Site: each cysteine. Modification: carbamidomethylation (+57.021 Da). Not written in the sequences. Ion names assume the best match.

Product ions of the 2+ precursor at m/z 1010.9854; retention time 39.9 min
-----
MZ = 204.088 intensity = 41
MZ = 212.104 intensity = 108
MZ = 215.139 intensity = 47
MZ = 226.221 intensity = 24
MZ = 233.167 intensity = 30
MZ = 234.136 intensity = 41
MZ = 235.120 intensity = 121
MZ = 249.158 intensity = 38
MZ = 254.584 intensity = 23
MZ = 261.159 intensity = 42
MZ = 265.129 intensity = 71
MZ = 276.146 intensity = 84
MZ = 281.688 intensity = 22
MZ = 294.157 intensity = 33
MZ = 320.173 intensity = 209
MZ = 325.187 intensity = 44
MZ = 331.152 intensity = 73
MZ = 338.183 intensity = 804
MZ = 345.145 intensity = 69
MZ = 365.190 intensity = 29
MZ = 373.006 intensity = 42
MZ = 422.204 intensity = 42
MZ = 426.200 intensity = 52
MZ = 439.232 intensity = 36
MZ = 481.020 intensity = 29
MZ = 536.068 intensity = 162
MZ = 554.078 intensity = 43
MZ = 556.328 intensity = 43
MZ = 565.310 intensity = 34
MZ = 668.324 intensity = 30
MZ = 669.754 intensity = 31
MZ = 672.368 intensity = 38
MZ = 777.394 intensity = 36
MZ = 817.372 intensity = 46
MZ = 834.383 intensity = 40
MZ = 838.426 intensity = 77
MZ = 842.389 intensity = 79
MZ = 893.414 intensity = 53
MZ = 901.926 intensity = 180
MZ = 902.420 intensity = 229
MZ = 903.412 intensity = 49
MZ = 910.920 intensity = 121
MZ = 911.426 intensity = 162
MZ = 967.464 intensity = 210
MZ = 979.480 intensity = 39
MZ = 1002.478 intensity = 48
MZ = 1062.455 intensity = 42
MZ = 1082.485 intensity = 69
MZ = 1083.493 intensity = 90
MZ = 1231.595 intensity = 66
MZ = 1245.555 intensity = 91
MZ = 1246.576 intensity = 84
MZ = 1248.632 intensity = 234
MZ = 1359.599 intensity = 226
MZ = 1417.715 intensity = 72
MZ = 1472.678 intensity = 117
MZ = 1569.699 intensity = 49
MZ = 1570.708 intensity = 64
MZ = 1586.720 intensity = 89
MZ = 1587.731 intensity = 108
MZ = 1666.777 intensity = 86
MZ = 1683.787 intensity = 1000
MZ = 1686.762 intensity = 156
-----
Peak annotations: y4 (565.310) | y6 +CL (838.426) | y7 +E (967.464) | y8 +D (1082.485) | y9 +Y (1245.555) | y10 +N (1359.599) | y11 +I (1472.678) | y12 +N (1586.720) | y13 +P (1683.787) | y13++ (842.389) | y14++ +H (910.920) | b3 +TVH (338.183) | b13 (1570.708) | y12-NH3 (1569.699) | y13-NH3 (1666.777) | y14-H2O++ (901.926) | y14-NH3++ (902.420) | b3-H2O (320.173) | precursor-NH3++ (1002.478) | internal PN (212.104) | internal HP (235.120) | internal PNI (325.187) | internal PNIN (439.232) | y14++ 13C (911.426) | y8 13C (1083.493) | y12 13C (1587.731)
Best match: TVHPNINYDECLNYLR (almost certain)
Modified residues: only the fixed ones | Molecular formula: C88H133N25O28S | Calculated mass: 2019.9473 Da | Species: Galleria mellonella | Precursor neutral mass: 2019.956 Da | Order not fixed by the main ion series: T1-V2, C11-L12, Y14-R16

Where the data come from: Organism of origin: Galleria mellonella. Experimental condition: material: saliva; time: larva; medium: beeswax. Enzyme: trypsin. Spectrometer: Q Exactive HF.